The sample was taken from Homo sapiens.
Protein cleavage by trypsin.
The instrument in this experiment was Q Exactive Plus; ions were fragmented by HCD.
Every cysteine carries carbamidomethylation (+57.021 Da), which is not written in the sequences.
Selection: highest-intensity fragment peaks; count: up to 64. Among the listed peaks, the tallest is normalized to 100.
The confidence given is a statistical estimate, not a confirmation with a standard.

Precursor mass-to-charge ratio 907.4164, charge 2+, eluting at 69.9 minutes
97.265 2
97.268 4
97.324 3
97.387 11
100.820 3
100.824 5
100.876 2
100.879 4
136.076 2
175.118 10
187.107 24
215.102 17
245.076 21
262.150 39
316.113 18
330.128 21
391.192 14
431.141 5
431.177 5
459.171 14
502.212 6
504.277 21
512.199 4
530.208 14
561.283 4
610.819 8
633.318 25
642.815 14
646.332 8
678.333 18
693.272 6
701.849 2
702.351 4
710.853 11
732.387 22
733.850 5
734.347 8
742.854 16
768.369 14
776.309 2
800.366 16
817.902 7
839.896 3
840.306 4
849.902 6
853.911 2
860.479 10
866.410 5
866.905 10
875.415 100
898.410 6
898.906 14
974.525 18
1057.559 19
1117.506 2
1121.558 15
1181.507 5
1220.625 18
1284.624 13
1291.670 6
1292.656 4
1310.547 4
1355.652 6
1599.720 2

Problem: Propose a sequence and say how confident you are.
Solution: DVDEAYM(+15.99)NKVELESR - near certain

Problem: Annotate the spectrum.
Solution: y1 +R 175.118, y2 +S 262.150, y3 +E 391.192, y4 +L 504.277, y5 +E 633.318, y6 +V 732.387, y7 +K 860.479, y8 +N 974.525, y9 +M(+15.99) 1121.558, y9²⁺ 561.283, y10 +Y 1284.624, y10²⁺ 642.815, y11 +A 1355.652, y11²⁺ 678.333, y12²⁺ +E 742.854, y13 +D 1599.720, y13²⁺ 800.366, y14²⁺ +V 849.902, b2 +DV 215.102, b3 +D 330.128, b4 +E 459.171, b5 +A 530.208, b6 +Y 693.272, b7 +M(+15.99) 840.306, b10 +NKV 1181.507, b11 +E 1310.547, y9-CH4SO 1057.559, y10-CH4SO 1220.625, y10-CH4SO²⁺ 610.819, y11-CH4SO²⁺ 646.332, y12-CH4SO²⁺ 710.853, y12-H2O²⁺ 733.850, y12-NH3²⁺ 734.347, y13-CH4SO²⁺ 768.369, y14-CH4SO²⁺ 817.902, b5-H2O 512.199, b7-CH4SO 776.309, b10-CH4SO 1117.506, a2 187.107, a4 431.177, a5 502.212, prec-CH4SO²⁺ 875.415, prec-H2O²⁺ 898.410, prec-NH3²⁺ 898.906, int(DE) 245.076, int(DEA) 316.113, imm. Y 136.076

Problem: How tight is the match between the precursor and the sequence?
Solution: Since the calculated m/z is 907.4173, the error works out to -1.0 ppm.